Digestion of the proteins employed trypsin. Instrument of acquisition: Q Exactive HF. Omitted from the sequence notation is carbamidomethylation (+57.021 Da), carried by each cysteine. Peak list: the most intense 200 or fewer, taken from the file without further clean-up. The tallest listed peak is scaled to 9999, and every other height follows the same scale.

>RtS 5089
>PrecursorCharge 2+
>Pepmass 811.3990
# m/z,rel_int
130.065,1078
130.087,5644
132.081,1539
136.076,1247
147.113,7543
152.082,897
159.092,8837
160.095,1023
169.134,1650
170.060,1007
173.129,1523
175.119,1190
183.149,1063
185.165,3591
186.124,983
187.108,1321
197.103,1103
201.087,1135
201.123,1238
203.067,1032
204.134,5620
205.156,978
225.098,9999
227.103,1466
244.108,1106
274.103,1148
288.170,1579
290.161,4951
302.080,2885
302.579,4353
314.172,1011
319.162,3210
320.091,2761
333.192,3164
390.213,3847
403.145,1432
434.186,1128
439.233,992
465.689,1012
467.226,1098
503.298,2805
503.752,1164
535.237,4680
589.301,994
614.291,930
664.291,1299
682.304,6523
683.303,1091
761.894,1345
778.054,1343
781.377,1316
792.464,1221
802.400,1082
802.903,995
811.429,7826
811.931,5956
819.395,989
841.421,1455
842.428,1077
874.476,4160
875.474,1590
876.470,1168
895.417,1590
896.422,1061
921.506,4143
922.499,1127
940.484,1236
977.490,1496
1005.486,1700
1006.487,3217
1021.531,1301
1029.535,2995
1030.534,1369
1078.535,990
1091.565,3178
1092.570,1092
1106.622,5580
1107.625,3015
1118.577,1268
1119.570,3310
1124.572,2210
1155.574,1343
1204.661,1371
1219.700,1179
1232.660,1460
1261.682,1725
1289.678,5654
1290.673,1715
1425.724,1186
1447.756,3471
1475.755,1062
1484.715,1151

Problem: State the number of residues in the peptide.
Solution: Residue count: 14.

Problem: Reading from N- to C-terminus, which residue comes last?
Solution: The residue is lysine (K).

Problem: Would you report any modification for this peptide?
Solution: No, none.

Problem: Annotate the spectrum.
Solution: 147.113 (y1 +K), 204.134 (y2 +G), 319.162 (y3 +D), 434.186 (y4 +D), 535.237 (y5 +T), 682.304 (y6 +F), 781.377 (y7 +V), 895.417 (y8 +N), 1155.574 (y10 +FI), 1484.715 (y13 +SLE), 225.098 (b2 +HS), 467.226 (b4 +LE), 614.291 (b5 +F), 841.421 (b7 +IN), 940.484 (b8 +V), 130.087 (y1-NH3), 186.124 (y2-H2O), 187.108 (y2-NH3), 664.291 (y6-H2O), 197.103 (a2), 439.233 (a4), 802.400 (p-H2O++), 683.303 (y6 isotope), 802.903 (p-H2O++ isotope), 842.428 (b7 isotope), 896.422 (y8 isotope)

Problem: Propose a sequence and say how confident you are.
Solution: HSLEFINVFTDDGK, probability 99%

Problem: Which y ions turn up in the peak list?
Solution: y1, y2, y3, y4, y5, y6, y7, y8, y10 and y13.

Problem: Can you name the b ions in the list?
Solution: b2, b4, b5, b7 and b8.